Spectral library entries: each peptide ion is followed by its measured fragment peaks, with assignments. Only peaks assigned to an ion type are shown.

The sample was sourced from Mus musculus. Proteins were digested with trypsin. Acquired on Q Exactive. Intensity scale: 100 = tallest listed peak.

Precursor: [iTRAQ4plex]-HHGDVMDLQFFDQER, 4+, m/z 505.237
pk 101.071 11 = imm. Q
pk 104.053 5 = imm. M
pk 110.071 20 = imm. H
pk 120.081 93 = imm. F
pk 145.108 13 = tag ion
pk 158.092 8 = y1-NH3
pk 175.119 39 = y1
pk 247.075 5 = internal MD
pk 282.168 4 = b1
pk 287.135 4 = y2-NH3
pk 296.141 59 = b4 2+
pk 304.162 4 = y2
pk 345.675 39 = b5 2+
pk 411.196 7 = b6 2+
pk 414.209 4 = y3-H2O
pk 415.192 7 = y3-NH3
pk 419.228 7 = b2
pk 432.220 36 = y3
pk 459.704 6 = b7-H2O 2+
pk 468.709 100 = b7 2+
pk 547.247 36 = y4
pk 591.276 24 = b4
pk 690.345 20 = b5
pk 694.315 43 = y5
pk 821.385 5 = b6
pk 841.384 28 = y6
pk 936.412 30 = b7
pk 1049.495 4 = b8
Probability: 99%

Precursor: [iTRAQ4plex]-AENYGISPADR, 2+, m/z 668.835
pk 102.055 13 = imm. E
pk 112.087 8 = imm. R-NH3
pk 136.076 16 = imm. Y
pk 145.109 66 = tag ion
pk 158.092 14 = y1-NH3
pk 175.119 100 = y1
pk 188.151 14 = a1
pk 216.146 14 = b1
pk 317.194 11 = a2
pk 343.173 9 = y3-H2O
pk 345.188 13 = b2
pk 458.234 18 = y4
pk 459.233 30 = b3
pk 545.268 14 = y5
pk 679.318 26 = b5
pk 715.373 34 = y7
pk 792.397 9 = b6
pk 861.423 10 = b7-H2O
pk 878.436 18 = y8
pk 992.482 22 = y9
pk 1121.520 19 = y10
Probability: 99%

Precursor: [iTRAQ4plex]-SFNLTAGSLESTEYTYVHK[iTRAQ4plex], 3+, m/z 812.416
pk 102.055 8 = imm. E
pk 110.071 26 = imm. H
pk 120.081 6 = imm. F
pk 136.076 36 = imm. Y
pk 145.109 31 = tag ion
pk 214.641 17 = y2 2+
pk 231.097 7 = internal TE
pk 232.141 11 = b1
pk 237.123 10 = internal YT-CO
pk 243.134 8 = internal LE
pk 265.117 11 = internal YT
pk 291.215 89 = y1
pk 379.210 6 = b2
pk 410.261 7 = y2-H2O
pk 428.273 100 = y2
pk 465.258 9 = a3
pk 493.253 65 = b3
pk 527.341 38 = y3
pk 578.342 17 = a4
pk 606.337 50 = b4
pk 689.374 35 = b5-H2O
pk 690.410 20 = y4
pk 707.386 20 = b5
pk 760.411 14 = b6-H2O
pk 778.420 16 = b6
pk 791.455 22 = y5
pk 835.441 22 = b7
pk 904.463 42 = b8-H2O
pk 922.473 20 = b8
pk 954.517 17 = y6
pk 1017.548 9 = b9-H2O
pk 1065.557 11 = y7-H2O
pk 1083.556 8 = y7
pk 1271.638 7 = y9
pk 1400.693 6 = y10
Probability: 99%

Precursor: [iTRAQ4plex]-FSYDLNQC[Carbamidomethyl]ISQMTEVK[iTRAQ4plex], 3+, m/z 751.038
pk 101.071 5 = imm. Q
pk 120.081 8 = imm. F
pk 133.043 10 = imm. C(cam)
pk 136.076 7 = imm. Y
pk 145.108 15 = tag ion
pk 198.088 5 = internal SQ-H2O
pk 201.123 4 = internal IS
pk 216.098 11 = internal SQ
pk 228.134 4 = internal LN
pk 231.097 4 = internal TE
pk 243.108 5 = internal NQ
pk 291.215 64 = y1
pk 292.178 8 = b1
pk 379.209 6 = b2
pk 390.283 40 = y2
pk 501.315 10 = y3-H2O
pk 514.278 8 = a3
pk 519.326 11 = y3
pk 524.266 4 = b3-H2O
pk 542.273 12 = b3
pk 620.374 27 = y4
pk 657.301 100 = b4
pk 742.389 5 = a5
pk 770.384 30 = b5
pk 862.446 6 = y6-NH3
pk 884.427 24 = b6
pk 948.494 4 = y7-H2O
pk 966.506 18 = y7
pk 1012.486 12 = b7
pk 1079.589 4 = y8
Probability: 99%

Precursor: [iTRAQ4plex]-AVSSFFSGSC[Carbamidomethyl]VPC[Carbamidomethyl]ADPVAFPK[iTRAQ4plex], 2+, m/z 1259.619
pk 120.080 3 = imm. F
pk 145.108 8 = tag ion
pk 169.133 5 = internal VP-CO
pk 197.128 4 = internal VP
pk 216.145 12 = b1
pk 258.091 6 = internal PC[Carbamidomethyl]
pk 268.165 9 = internal PVA
pk 287.219 6 = a2
pk 291.214 25 = y1
pk 315.214 18 = b2
pk 329.127 6 = internal PC[Carbamidomethyl]A
pk 347.102 3 = internal C[Carbamidomethyl]AD
pk 384.235 9 = b3-H2O
pk 388.267 100 = y2
pk 402.246 13 = b3
pk 415.234 2 = internal PVAF
pk 444.154 40 = internal PC[Carbamidomethyl]AD
pk 461.285 3 = a4
pk 471.268 21 = b4-H2O
pk 489.279 17 = b4
pk 517.324 4 = y3-H2O
pk 535.337 15 = y3
pk 541.210 3 = internal PC[Carbamidomethyl]ADP
pk 606.371 6 = y4
pk 608.352 9 = a5
pk 618.336 24 = b5-H2O
pk 636.347 19 = b5
pk 640.277 3 = internal PC[Carbamidomethyl]ADPV
pk 755.421 4 = a6
pk 783.416 11 = b6
pk 802.493 14 = y6
pk 852.441 6 = b7-H2O
pk 870.449 8 = b7
pk 909.461 5 = b8-H2O
pk 996.488 5 = b9-H2O
pk 1014.500 4 = b9
pk 1146.533 4 = a10
pk 1156.522 5 = b10-H2O
pk 1174.516 3 = b10
pk 1273.593 3 = b11
Probability: 99%

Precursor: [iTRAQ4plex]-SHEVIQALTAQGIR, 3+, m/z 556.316
pk 101.071 16 = imm. Q
pk 110.071 35 = imm. H
pk 145.108 21 = tag ion
pk 158.092 7 = y1-NH3
pk 175.119 34 = y1
pk 200.102 7 = internal QA
pk 242.150 8 = internal IQ
pk 249.625 27 = b3 2+
pk 299.159 37 = b4 2+
pk 301.150 6 = internal TAQ
pk 328.198 7 = y3-NH3
pk 345.223 14 = y3
pk 355.701 14 = b5 2+
pk 369.200 14 = b2
pk 419.731 42 = b6 2+
pk 455.248 14 = b7 2+
pk 473.283 19 = y4
pk 498.243 82 = b3
pk 544.320 42 = y5
pk 569.315 10 = a4
pk 597.312 100 = b4
pk 645.368 97 = y6
pk 710.396 38 = b5
pk 738.402 16 = b13-NH3 2+
pk 758.452 49 = y7
pk 829.489 57 = y8
pk 838.458 14 = b6
pk 909.494 8 = b7
pk 939.536 7 = y9-H2O
pk 940.523 16 = y9-NH3
pk 957.547 31 = y9
Probability: 99%